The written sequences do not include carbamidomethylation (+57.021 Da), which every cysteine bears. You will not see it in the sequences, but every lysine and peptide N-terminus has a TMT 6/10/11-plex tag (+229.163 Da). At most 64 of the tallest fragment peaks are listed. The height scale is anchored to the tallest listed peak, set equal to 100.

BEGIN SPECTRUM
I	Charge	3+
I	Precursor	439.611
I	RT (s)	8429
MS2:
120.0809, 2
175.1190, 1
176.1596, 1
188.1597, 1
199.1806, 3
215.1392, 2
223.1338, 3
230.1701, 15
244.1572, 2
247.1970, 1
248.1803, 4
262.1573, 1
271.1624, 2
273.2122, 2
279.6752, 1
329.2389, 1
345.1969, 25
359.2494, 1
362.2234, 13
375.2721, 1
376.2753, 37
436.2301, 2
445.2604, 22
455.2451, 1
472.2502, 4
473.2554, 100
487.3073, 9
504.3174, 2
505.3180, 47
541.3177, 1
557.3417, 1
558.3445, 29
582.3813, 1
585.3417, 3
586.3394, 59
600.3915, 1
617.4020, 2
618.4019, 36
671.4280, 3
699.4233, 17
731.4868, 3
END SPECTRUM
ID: DQLLLEK
Certainty: likely
Close rivals: DQILLEK (long shot)
Mass alone cannot separate the I and L versions.
Measured neutral mass: 1315.811 Da
Peak labels (first sequence): 230.1701 intact tag, 244.1572 y2-H2O++, 345.1969 b1, 359.2494 y1-NH3, 376.2753 y1, 445.2604 a2, 455.2451 b2-H2O, 473.2554 b2, 487.3073 y2-H2O, 505.3180 y2, 558.3445 a3, 586.3394 b3, 600.3915 y3-H2O, 618.4019 y3, 671.4280 a4, 699.4233 b4, 731.4868 y4

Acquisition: The sample comes from Homo sapiens. Sample details: material: lung tissue; clinical group: never-smoker lung adenocarcinoma without EGFR or ALK alteration; extract: tryptic peptides, high-pH reversed-phase fraction, global proteome; fraction: 16. The peptides result from digestion with trypsin. Acquisition: HCD on Q Exactive.